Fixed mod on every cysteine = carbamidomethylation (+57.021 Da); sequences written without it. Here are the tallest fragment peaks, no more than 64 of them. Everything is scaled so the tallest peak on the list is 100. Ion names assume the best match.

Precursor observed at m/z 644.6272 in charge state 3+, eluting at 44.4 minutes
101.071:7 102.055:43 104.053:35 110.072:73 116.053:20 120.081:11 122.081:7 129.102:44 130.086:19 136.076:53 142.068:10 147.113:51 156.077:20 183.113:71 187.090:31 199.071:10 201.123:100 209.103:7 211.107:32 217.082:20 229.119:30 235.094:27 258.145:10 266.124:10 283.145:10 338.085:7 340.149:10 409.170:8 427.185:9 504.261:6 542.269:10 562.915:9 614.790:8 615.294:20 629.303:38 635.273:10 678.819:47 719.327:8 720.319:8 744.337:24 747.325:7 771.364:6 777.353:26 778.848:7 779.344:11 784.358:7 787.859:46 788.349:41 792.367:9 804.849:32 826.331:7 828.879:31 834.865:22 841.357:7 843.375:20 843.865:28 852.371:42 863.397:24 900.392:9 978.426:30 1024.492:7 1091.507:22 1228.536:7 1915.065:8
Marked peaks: a2 (201.123), imm. H (110.072), imm. Y (136.076), y12 2+ (678.819), y14 2+ (787.859), a1 (102.055), y15 2+ (852.371), y5 (629.303), imm. M (104.053), b2-H2O (211.107), b2 (229.119), y8 (978.426), y15-NH3 2+ (843.865), y13 2+ (744.337), y7 (863.397), y9 (1091.507), y1 (156.077), int. ES (217.082), y15-H2O 2+ (843.375), y14-NH3 2+ (779.344), int. GAH (266.124), int. ES-H2O (199.071), y4 (542.269), b3-H2O (340.149), y6 (792.367), b4-H2O (427.185), y10 2+ (614.790), b8 (841.357), y14-H2O 2+ (778.848), int. AH (209.103)
Call: EVESMGAHLN[Deamidated]AYSTREH (prob. 0.90)
Molecular formula: C80H122N24O30S | Intensity explained: 58% | Bond coverage: 12 of 16 | Protein match: Cytochrome b-c1 complex subunit 1, mitochondrial (UQCRC1, P31930) | Location: 112-128 | Taxon: Homo sapiens | Observed mass: 1930.860 Da | Order not shown by the fragments: E1-V2, G6-A7, T14-E16

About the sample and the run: The sample under study is from Homo sapiens. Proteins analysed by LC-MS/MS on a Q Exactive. Conditions of this sample: method: Q Exactive, LC-MS/MS. The fragmentation method was HCD.